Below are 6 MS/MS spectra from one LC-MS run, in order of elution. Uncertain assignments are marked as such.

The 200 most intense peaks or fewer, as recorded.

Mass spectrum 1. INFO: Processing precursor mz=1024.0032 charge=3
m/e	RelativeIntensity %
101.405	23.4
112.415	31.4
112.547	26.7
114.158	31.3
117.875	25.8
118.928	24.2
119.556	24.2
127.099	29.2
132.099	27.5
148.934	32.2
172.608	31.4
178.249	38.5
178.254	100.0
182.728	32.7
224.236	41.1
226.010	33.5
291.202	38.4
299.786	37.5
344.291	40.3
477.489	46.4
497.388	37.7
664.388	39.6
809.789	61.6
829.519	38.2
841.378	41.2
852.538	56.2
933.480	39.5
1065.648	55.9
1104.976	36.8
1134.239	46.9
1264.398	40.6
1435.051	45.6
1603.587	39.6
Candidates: none found
Precursor neutral mass: 3068.988 Da

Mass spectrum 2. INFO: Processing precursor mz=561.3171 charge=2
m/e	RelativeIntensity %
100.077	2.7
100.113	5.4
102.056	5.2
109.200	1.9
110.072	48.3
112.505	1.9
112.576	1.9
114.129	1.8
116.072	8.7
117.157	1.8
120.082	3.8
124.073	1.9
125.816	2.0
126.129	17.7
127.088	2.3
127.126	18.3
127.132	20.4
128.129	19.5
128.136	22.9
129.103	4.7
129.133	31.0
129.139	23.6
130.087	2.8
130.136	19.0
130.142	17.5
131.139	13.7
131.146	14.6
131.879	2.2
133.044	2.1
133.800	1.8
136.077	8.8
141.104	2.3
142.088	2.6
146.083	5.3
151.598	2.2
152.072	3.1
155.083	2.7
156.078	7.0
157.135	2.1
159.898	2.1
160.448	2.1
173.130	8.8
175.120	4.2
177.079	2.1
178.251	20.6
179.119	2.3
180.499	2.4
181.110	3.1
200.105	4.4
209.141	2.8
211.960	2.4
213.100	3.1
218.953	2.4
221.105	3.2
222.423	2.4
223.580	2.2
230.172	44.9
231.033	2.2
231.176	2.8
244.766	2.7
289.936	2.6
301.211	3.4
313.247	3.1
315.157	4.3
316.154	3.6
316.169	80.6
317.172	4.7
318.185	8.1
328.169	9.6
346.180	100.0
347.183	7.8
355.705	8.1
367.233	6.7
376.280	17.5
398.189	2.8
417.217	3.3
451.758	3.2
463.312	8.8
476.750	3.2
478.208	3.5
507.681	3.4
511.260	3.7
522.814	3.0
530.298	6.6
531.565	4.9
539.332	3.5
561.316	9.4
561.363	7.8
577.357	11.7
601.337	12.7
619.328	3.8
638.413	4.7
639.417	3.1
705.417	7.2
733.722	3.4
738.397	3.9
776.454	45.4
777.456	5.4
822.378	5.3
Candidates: not identified
Precursor neutral mass: 1120.620 Da

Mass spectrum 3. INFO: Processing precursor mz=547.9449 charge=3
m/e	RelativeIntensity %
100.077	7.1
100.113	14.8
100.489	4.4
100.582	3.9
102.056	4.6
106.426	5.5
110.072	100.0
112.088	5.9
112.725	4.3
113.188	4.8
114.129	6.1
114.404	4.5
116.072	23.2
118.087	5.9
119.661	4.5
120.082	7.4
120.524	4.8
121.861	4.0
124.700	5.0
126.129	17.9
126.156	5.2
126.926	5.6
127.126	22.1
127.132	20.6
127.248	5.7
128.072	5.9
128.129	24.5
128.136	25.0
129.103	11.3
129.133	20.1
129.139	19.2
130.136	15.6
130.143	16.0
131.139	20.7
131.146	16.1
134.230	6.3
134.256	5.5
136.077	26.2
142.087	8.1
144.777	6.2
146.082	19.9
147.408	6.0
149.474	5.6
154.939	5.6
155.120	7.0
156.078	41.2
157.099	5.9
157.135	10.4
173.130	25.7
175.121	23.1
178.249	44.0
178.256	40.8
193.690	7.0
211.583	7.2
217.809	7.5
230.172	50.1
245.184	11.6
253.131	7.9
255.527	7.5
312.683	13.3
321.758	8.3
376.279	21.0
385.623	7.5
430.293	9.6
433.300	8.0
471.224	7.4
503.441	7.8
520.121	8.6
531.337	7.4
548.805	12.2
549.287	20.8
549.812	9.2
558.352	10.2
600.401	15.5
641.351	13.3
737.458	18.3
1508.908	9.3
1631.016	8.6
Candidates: none found
Precursor neutral mass: 1640.813 Da

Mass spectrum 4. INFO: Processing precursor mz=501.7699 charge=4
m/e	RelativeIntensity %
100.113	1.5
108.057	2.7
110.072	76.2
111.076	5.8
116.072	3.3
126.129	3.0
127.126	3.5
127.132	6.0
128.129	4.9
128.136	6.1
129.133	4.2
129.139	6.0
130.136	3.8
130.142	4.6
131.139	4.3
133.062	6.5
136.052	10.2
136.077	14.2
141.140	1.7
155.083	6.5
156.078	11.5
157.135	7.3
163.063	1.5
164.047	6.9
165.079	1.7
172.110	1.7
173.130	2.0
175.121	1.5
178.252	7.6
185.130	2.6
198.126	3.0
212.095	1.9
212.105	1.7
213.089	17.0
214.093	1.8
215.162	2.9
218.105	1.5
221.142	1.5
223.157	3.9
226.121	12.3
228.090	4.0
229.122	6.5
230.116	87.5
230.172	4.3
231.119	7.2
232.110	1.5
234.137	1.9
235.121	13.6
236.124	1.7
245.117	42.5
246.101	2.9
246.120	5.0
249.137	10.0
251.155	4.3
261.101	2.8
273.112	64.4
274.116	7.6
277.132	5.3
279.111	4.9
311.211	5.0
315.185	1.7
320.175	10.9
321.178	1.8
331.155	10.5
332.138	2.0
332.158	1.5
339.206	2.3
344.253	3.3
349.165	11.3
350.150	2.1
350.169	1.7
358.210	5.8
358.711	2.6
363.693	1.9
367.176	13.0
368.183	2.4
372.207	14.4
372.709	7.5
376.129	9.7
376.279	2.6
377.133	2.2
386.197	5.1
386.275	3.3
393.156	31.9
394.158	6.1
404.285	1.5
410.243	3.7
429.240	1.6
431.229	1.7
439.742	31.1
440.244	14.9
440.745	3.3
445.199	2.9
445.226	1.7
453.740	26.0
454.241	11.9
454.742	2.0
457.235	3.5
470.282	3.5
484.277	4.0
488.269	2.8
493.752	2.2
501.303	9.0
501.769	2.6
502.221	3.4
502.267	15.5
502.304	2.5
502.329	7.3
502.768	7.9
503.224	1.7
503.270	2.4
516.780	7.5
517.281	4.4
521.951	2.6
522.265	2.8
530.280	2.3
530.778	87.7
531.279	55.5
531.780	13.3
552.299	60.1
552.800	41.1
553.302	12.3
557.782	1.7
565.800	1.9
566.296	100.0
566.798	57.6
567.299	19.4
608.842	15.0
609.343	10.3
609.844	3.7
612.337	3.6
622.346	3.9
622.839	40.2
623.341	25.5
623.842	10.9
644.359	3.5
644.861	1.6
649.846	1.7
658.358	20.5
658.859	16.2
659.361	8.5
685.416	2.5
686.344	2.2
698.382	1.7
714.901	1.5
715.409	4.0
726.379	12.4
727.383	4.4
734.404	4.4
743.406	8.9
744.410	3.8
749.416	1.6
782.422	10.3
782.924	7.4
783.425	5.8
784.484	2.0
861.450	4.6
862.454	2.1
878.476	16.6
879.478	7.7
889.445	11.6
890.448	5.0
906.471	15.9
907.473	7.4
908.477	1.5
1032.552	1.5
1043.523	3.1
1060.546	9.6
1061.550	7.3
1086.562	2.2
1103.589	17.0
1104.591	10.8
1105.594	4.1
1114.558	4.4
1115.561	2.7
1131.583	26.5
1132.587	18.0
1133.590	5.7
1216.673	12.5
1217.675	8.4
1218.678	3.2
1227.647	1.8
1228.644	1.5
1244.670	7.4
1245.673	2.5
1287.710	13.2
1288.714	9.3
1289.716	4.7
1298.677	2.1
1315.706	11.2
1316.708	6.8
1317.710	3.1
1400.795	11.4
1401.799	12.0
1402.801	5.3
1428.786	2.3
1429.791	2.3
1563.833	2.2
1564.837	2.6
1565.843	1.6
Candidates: unidentified
Precursor neutral mass: 2003.050 Da

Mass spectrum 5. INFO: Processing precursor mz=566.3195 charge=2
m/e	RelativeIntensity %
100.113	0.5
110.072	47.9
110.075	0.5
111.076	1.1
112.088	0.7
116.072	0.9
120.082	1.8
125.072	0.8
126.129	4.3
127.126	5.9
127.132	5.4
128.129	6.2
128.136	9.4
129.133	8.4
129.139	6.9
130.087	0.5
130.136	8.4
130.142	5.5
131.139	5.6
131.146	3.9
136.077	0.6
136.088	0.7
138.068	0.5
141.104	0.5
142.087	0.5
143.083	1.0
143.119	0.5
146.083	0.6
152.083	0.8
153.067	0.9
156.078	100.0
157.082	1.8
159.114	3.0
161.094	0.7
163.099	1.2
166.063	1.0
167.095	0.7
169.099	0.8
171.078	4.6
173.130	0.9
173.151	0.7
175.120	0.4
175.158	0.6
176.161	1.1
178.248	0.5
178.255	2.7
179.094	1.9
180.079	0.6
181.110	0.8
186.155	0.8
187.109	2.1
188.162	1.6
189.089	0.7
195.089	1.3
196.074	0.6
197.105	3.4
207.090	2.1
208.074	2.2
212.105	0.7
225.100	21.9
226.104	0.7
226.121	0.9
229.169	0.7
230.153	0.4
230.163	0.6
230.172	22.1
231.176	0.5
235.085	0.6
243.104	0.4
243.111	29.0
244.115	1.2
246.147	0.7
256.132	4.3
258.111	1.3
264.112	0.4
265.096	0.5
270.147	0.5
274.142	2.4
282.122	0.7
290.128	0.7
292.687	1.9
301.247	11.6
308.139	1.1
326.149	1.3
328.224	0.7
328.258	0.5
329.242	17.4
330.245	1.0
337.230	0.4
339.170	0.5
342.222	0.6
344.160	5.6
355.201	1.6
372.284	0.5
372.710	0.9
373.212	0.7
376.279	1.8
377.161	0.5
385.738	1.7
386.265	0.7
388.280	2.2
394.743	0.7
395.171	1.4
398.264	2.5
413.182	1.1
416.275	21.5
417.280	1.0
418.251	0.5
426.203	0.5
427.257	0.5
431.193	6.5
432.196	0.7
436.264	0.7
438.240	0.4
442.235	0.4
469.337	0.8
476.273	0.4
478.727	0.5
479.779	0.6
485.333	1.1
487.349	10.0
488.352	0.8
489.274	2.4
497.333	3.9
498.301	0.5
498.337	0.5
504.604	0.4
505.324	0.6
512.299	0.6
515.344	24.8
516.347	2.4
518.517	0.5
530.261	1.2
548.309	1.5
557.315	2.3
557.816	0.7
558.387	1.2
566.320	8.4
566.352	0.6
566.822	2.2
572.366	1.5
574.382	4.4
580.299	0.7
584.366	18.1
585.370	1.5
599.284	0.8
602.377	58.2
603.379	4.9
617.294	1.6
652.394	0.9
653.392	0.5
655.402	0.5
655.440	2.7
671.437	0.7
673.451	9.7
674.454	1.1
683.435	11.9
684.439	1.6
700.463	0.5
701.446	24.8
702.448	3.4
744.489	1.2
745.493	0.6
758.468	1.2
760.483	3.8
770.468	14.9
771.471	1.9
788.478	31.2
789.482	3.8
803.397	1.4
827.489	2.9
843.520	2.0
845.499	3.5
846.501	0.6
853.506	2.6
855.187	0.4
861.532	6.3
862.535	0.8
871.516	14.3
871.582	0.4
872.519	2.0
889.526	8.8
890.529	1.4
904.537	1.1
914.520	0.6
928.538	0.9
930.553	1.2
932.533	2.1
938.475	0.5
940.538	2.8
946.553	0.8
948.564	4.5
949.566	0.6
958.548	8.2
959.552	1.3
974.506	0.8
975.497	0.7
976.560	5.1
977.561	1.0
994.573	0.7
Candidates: unknown
Precursor neutral mass: 1130.624 Da

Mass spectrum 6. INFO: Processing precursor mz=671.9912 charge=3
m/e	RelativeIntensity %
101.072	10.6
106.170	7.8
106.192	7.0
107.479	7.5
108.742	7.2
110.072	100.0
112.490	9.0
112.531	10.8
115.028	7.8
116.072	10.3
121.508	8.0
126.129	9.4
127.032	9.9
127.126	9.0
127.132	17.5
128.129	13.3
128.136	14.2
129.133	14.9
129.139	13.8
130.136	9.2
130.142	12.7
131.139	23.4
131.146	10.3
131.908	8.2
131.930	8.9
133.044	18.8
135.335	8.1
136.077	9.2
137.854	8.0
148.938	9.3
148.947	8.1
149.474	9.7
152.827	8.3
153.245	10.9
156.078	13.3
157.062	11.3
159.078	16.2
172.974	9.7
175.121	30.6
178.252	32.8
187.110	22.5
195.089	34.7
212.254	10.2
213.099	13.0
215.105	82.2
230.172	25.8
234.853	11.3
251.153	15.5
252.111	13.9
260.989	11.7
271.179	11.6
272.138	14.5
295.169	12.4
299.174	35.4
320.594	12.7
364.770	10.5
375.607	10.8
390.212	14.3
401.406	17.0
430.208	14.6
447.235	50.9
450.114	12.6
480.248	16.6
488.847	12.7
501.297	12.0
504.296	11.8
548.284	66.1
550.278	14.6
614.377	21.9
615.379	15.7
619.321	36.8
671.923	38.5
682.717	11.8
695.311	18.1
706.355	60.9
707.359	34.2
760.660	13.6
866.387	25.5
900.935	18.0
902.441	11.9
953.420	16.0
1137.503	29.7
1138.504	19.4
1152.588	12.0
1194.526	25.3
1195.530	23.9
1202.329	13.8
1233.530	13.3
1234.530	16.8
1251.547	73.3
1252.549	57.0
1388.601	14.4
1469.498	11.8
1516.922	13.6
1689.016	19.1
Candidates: no peptide assigned
Precursor neutral mass: 2012.952 Da

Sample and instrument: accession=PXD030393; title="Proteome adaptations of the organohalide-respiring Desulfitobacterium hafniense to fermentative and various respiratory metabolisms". Species sampled: Desulfitobacterium hafniense DCB-2. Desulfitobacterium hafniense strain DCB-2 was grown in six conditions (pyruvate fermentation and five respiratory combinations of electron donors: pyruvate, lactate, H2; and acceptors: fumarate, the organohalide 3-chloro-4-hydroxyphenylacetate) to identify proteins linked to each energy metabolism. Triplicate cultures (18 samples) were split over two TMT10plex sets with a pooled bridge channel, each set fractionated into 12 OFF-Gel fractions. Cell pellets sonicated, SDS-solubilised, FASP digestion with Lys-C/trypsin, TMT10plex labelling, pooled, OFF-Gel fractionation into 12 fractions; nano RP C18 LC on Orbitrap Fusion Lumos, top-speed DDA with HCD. Conditions of this sample: strain: DCB-2; material: cells; extract: OFF-Gel peptide fraction; fraction: 10. Proteolytic enzyme: trypsin. The instrument was Orbitrap Fusion Lumos, and the fragmentation method was HCD.